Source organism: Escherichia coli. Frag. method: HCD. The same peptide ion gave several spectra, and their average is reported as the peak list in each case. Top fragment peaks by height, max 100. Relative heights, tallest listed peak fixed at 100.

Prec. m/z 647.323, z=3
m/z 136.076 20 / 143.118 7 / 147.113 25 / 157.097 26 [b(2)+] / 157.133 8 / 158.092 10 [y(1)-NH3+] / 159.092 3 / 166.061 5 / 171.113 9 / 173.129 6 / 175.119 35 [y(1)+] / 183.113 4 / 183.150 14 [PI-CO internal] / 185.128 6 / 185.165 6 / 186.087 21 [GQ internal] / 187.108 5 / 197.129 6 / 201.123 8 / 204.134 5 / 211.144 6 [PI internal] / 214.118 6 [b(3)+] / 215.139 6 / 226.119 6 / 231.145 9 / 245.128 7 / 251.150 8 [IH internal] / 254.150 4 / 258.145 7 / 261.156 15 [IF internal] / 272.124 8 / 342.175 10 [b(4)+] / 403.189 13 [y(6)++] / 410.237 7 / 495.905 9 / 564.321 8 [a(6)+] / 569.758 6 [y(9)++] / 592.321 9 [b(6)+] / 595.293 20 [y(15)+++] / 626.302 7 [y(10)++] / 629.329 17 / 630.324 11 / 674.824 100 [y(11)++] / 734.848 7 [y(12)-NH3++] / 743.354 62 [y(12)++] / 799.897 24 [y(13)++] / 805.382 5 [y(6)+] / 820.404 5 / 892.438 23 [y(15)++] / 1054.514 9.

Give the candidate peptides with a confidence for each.
GVGQIHPIFADRAENC[+57.0215]R - 99%